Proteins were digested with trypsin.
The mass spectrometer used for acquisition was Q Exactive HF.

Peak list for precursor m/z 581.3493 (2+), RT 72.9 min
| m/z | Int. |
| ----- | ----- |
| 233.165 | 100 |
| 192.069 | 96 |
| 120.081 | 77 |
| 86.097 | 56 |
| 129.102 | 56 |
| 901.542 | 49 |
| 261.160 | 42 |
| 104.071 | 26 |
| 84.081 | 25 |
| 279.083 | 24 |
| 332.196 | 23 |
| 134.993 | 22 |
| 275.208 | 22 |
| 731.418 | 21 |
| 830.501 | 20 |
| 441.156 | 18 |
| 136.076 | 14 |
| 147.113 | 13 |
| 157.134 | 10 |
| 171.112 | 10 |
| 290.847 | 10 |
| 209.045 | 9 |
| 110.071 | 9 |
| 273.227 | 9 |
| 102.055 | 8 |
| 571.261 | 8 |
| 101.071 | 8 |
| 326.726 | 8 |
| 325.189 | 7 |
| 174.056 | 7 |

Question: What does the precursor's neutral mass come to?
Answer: 1160.684 Da; that is (m/z − 1.00728) times 2.

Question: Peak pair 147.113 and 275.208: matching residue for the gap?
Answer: gap=128.095; residue=lysine (K); residue mass=128.095

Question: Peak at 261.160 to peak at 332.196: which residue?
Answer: The gap is 71.036, which matches alanine (A), residue mass 71.037.

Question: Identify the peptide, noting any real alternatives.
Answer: FLAVEIVDKK - 99%

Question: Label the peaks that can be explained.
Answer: 84.081 (imm(K-17)) | 86.097 (imm(L/I)) | 102.055 (imm(E)) | 120.081 (imm(F)) | 129.102 (y1-18) | 147.113 (y1) | 171.112 (internal AV) | 233.165 (a2) | 261.160 (b2) | 275.208 (y2) | 332.196 (b3) | 830.501 (y7) | 901.542 (y8)

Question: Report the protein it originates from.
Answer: DNA-directed RNA polymerase subunit beta (rpoB, A0A2Z6AV46), residues 296 to 305.